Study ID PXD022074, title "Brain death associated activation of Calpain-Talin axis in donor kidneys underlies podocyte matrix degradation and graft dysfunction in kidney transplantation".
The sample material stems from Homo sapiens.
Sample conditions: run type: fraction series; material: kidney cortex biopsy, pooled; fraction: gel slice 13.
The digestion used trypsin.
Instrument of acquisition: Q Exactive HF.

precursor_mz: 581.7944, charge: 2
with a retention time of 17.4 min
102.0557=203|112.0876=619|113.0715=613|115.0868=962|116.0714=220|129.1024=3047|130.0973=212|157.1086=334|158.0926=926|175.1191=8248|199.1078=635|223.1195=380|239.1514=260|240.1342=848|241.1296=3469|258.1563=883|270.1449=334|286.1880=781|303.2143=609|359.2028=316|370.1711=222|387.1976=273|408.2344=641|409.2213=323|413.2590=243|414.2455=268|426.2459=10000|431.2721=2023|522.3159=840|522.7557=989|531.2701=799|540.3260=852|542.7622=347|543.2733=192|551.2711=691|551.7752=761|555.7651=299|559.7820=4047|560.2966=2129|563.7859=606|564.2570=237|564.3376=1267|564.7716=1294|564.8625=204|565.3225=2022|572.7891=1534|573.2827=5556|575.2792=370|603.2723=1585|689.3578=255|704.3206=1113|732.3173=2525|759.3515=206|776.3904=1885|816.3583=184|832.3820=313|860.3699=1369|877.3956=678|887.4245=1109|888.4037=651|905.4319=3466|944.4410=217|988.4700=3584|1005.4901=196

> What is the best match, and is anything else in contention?
TRESEEQKR
Chance of being right: 99%

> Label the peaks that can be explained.
imm E = 102.0557; imm R-NH3 = 112.0876; y1-H2O+ = 157.1086; y1-NH3+ = 158.0926; y1+ = 175.1191; b2-NH3+ = 241.1296; b2+ = 258.1563; y2-NH3+ = 286.1880; y2+ = 303.2143; a3+ = 359.2028; b3-NH3+ = 370.1711; b3+ = 387.1976; y3-H2O+ = 413.2590; y3-NH3+ = 414.2455; y3+ = 431.2721; y8-NH3++ = 522.7557; y8++ = 531.2701; parent-H2O++ = 572.7891; parent-NH3++ = 573.2827; a5+ = 575.2792; b5+ = 603.2723; y5+ = 689.3578; a6+ = 704.3206; b6+ = 732.3173; y6+ = 776.3904; a7+ = 832.3820; b7+ = 860.3699; y7-H2O+ = 887.4245; y7-NH3+ = 888.4037; y7+ = 905.4319; b8+ = 988.4700

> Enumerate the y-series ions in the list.
y1, y2, y3, y5, y6, y7 and y8.